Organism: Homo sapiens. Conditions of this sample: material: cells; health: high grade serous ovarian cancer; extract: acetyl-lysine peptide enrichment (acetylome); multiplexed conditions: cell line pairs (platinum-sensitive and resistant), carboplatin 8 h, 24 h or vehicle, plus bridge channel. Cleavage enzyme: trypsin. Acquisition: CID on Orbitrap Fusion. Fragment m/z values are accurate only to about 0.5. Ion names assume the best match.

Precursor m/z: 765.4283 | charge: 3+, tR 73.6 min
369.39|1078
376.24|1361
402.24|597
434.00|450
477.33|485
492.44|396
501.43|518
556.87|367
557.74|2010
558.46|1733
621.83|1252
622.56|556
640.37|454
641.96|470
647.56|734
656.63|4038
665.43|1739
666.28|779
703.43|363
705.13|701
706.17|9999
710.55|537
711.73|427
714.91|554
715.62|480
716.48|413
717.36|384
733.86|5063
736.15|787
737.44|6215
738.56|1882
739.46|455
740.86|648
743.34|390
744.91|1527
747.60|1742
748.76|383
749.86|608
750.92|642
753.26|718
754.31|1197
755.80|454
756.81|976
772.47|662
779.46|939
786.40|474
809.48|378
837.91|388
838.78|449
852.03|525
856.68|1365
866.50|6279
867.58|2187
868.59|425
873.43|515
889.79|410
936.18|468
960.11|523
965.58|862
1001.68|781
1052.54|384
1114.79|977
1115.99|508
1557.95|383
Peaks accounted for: y1 376.24; y2 477.33; y3 640.37; y4 737.44; y4 2+ 369.39; y5 866.50; y6 965.58; y7 1052.54; y9 2+ 647.56; b5 772.47; b6 873.43; b7 1001.68; b7 2+ 501.43; b8 1114.79; b8 2+ 557.74; b9 2+ 621.83; b10 2+ 665.43; b11 2+ 714.91; b12 1557.95; b12 2+ 779.46; b15 2+ 960.11; b10-H2O 2+ 656.63; b11-H2O 2+ 706.17; y4 13C 738.56; y5 13C 867.58
Assignment: (tmt)-DISGK(ac)TQIQSVEPYTK(tmt) (99%)
Formula: C96[13C]8H170N22[15N]2O33 | Backbone bonds with an ion: 11 of 15 | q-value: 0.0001 | Source protein: Signal transducer and activator of transcription 3 (STAT3, P40763) | Position in protein: 627-642 | Protein's organism: Homo sapiens | Order taken from the database: D1-K5